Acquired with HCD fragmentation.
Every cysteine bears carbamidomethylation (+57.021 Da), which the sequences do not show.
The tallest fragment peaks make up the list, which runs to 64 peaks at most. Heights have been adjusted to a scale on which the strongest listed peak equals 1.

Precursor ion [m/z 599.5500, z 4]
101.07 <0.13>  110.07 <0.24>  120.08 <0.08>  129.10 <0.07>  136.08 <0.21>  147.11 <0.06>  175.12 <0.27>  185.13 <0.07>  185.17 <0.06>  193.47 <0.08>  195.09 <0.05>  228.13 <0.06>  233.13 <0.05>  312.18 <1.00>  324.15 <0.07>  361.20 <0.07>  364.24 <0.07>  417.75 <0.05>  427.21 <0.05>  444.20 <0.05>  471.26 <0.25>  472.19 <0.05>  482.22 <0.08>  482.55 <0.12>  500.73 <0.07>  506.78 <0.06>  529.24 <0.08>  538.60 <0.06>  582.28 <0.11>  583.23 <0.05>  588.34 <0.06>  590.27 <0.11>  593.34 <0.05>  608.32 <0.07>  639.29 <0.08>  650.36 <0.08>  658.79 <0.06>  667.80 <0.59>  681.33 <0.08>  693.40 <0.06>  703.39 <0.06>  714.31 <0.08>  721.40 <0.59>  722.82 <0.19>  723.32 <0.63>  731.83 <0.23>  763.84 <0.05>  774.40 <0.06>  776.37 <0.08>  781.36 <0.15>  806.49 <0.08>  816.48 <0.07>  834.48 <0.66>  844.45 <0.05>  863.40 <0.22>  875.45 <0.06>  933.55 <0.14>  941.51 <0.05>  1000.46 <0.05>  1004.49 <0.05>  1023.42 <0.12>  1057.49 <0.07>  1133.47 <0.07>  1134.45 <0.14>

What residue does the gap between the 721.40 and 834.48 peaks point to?
Spacing 113.08 -> leucine or isoleucine (L/I), residue mass 113.08.

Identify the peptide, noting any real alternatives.
* ILHTQGALVQGGYGHSSVYDHR: 90%

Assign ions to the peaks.
imm. Q at 101.07, imm. H at 110.07, imm. Y at 136.08, y1 at 175.12, int AL at 185.13, int GH at 195.09, int VQ at 228.13, y2 at 312.18, b7^2 at 361.20, b3 at 364.24, b8^2 at 417.75, y3 at 427.21, y8^2 at 500.73, y9^2 at 529.24, b12^2 at 588.34, y4 at 590.27, b5 at 593.34, y11^2 at 639.29, b6 at 650.36, y12-H2O^2 at 658.79, y12^2 at 667.80, a7 at 693.40, b7-H2O at 703.39, b7 at 721.40, y13-H2O^2 at 722.82, y13-NH3^2 at 723.32, y13^2 at 731.83, y6 at 776.37, y14^2 at 781.36, a8 at 806.49, b8-H2O at 816.48, b8 at 834.48, y7 at 863.40, b9 at 933.55, y8 at 1000.46, y9 at 1057.49

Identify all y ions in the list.
y1, y2, y3, y4, y6, y7, y8, y9, y11, y12, y13 and y14.

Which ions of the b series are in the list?
b3, b5, b6, b7, b8, b9 and b12.